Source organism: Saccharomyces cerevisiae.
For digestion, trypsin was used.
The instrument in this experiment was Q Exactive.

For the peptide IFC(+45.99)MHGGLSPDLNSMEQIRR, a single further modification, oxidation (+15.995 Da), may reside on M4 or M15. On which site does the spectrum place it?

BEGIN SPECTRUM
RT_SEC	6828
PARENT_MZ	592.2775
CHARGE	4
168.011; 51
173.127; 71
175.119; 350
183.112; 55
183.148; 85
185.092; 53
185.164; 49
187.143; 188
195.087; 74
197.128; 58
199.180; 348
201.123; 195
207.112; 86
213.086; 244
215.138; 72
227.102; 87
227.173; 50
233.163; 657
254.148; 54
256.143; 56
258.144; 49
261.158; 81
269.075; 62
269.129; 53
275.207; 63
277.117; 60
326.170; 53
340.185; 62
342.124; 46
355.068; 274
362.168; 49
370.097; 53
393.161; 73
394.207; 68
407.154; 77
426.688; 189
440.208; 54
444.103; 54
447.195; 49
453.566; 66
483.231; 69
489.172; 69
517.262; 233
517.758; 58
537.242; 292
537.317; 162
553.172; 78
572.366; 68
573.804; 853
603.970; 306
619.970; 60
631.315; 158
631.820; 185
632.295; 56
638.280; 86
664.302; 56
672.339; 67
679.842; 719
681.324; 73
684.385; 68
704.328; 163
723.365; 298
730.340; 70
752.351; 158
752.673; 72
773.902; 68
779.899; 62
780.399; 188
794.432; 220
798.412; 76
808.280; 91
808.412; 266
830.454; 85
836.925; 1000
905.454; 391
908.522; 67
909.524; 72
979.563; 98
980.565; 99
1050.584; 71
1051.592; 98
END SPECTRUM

Localization to M4 is in line with y(9)++ at 573.804, y(11)++ at 679.842 and y(15)++ at 836.925; localization to M15 is not. The site is M4: IFC(+45.99)M(+15.99)HGGLSPDLNSMEQIRR.

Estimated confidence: 0.99
What each peak is: 173.13 is LS-CO internal, 175.12 is y(1)+, 183.11 is LS-H2O internal, 185.09 is SP internal, 195.09 is HG internal, 201.12 is LS internal, 213.09 is PD internal, 233.16 is a(2)+, 258.14 is GLS internal, 261.16 is b(2)+, 326.17 is PDL internal, 342.12 is M(+15.99)HG internal, 444.10 is FC(+45.99)M(+15.99) internal, 453.57 is y(11)+++, 517.26 is y(8)++, 572.37 is y(4)+, 573.80 is y(9)++, 603.97 is y(16)+++, 631.32 is y(10)++, 631.82 is y(10)++ isotope, 679.84 is y(11)++, 684.39 is y(5)-NH3+, 723.37 is y(12)++, 779.90 is y(13)++, 808.28 is b(7)+, 808.41 is y(14)++, 836.93 is y(15)++, 905.45 is y(16)++